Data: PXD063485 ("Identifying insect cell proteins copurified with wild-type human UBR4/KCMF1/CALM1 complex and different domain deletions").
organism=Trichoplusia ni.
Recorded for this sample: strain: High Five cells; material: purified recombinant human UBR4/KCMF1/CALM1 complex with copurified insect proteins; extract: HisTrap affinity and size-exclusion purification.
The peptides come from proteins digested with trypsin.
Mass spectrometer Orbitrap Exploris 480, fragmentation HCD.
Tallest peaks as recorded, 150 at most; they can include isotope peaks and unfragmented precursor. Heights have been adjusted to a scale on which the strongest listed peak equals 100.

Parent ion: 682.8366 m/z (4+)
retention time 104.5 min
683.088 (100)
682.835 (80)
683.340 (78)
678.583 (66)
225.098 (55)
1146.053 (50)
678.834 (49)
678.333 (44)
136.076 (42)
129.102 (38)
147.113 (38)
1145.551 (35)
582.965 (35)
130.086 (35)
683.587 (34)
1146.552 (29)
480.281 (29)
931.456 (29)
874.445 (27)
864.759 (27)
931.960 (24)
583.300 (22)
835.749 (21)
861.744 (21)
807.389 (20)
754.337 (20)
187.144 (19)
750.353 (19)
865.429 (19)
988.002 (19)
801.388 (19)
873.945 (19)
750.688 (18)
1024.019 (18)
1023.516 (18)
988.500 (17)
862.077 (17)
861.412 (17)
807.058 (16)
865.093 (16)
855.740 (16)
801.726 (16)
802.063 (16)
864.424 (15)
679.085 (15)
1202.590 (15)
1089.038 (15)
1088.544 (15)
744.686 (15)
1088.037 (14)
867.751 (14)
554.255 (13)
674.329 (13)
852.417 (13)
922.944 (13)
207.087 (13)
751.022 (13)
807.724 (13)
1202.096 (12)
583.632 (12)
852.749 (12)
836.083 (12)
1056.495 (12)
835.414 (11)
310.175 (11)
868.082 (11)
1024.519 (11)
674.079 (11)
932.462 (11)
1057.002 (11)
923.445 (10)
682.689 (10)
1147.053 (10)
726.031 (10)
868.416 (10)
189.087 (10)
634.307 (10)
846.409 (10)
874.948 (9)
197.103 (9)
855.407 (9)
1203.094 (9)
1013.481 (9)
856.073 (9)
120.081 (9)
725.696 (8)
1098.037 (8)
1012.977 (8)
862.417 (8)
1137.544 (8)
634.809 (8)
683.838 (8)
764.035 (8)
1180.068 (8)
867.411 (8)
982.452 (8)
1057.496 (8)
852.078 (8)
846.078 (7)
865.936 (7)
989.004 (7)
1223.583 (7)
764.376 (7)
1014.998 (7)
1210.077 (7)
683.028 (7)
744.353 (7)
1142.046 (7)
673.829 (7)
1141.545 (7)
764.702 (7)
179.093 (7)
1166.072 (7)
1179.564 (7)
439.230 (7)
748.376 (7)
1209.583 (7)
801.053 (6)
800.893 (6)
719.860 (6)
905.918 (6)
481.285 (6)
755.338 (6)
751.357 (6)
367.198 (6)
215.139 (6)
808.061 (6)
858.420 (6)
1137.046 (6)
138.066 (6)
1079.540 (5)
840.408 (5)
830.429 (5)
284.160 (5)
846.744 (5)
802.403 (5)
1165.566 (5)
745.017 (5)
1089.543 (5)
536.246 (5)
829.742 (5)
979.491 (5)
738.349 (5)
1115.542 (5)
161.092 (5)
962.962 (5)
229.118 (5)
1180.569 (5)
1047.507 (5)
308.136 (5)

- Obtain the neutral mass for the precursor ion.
  Using (m/z − 1.00728) × 4, the mass is 2727.317 Da.

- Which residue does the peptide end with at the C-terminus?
  K, lysine.

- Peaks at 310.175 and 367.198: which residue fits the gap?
  The observed gap, 57.023, agrees with the residue mass of glycine (G), 57.021.

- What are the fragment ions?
  y1 +K (147.113) | y2 +Y (310.175) | y3 +G (367.198) | y4 +L (480.281) | y13^2 (830.429) | y14^2 +S (873.945) | y14^3 (582.965) | y15^2 +D (931.456) | y16^2 +L (988.002) | y17^2 +A (1023.516) | y18^2 +E (1088.037) | y18^3 (725.696) | y19^2 +D (1145.551) | y19^3 (764.035) | y20^2 +L (1202.096) | y21^3 +T (835.414) | y22^3 +S (864.424) | b2 +HS (225.098) | b4 +TL (439.230) | b5 +D (554.255) | b7 +EA (754.337) | b9 +LD (982.452) | b19^3 (750.353) | b21^3 +LG (807.058) | b22^3 +Y (861.412) | y1-H2O (129.102) | y1-NH3 (130.086) | y12-NH3^2 (748.376) | y15-NH3^2 (922.944) | y16-NH3^2 (979.491) | y17-NH3^2 (1014.998) | b2-H2O (207.087) | b3-H2O (308.136) | a2 (197.103) | prec-H2O^4 (678.333) | prec-NH3^4 (678.583) | prec^4 (682.835) | int. ST-CO (161.092) | int. TL-CO (187.144) | int. ST (189.087) | int. TL (215.139) | int. LD (229.118) | Imm-F (120.081) | Imm-Y (136.076) | y4+i (481.285) | y14^3+i (583.300) | y14^3+2i (583.632) | prec-NH3^4+i (678.834) | prec-NH3^4+2i (679.085) | prec^4+i (683.088) | prec^4+2i (683.340) | prec^4+3i (683.587) | y18^3+i (726.031) | b19^3+i (750.688) | b19^3+2i (751.022) | b19^3+3i (751.357) | b7+i (755.338) | y19^3+i (764.376) | b21^3+i (807.389) | b21^3+2i (807.724) | b21^3+3i (808.061) | y21^3+i (835.749) | y21^3+2i (836.083) | b22^3+i (861.744) | b22^3+2i (862.077) | b22^3+3i (862.417) | y22^3+i (864.759) | y22^3+2i (865.093) | y22^3+3i (865.429) | y14^2+i (874.445) | y14^2+2i (874.948) | y15-NH3^2+i (923.445) | y15^2+i (931.960) | y15^2+2i (932.462) | y16^2+i (988.500) | y16^2+2i (989.004) | y17^2+i (1024.019) | y17^2+2i (1024.519) | y18^2+i (1088.544) | y18^2+2i (1089.038) | y18^2+3i (1089.543) | y19^2+i (1146.053) | y19^2+2i (1146.552) | y19^2+3i (1147.053) | y20^2+i (1202.590) | y20^2+2i (1203.094)

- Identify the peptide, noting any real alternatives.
  HSTLDEALDSFFSRERLEDLGYK
Match confidence: 99%

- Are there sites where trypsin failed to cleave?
  2 left uncut: after R14 and R16.

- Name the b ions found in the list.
  b2, b4, b5, b7, b9, b19, b21 and b22.